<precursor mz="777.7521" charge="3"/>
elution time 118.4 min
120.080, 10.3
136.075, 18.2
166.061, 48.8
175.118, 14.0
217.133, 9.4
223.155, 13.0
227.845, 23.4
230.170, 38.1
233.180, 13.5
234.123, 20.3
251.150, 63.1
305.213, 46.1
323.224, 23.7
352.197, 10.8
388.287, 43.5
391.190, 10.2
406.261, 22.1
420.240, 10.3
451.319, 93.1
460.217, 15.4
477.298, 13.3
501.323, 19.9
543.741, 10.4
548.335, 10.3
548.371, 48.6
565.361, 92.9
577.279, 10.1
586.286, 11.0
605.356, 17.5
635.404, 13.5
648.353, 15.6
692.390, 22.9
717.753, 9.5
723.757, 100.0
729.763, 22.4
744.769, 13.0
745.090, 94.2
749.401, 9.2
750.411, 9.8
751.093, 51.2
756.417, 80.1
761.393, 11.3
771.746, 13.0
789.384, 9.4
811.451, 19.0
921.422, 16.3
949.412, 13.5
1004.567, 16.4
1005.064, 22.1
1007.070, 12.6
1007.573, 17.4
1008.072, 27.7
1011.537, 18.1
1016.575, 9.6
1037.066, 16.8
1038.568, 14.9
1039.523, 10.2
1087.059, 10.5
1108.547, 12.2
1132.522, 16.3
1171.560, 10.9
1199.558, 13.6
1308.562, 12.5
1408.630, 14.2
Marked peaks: 451.319 -> y1 +K(+304.21), 548.371 -> y2 +P, 635.404 -> y3 +S, 501.323 -> y6++ +PIR, 406.261 -> b1 +(+304.21)-T, 477.298 -> b2 +A, 605.356 -> b3 +Q, 692.390 -> b4 +S, 745.090 -> precursor-H3PO4+++, 756.417 -> precursor-CH4SO+++, 771.746 -> precursor-H2O+++, 305.213 -> whole tag
Proposed peptide: (+304.21)-TAQSPAM(+15.99)VGS(+79.97)PIRSPK(+304.21) (prob. 75%); else (+304.21)-TAQS(+79.97)PAM(+15.99)VGSPIRSPK(+304.21) (prob. 25%)
Species: Homo sapiens
Observed mass: 2330.234 Da

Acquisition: The analysed material came from Homo sapiens. Recorded for this sample: method: TMTpro 18-plex, Orbitrap HCD MS2. Digestion was done with trypsin. These are HCD spectra.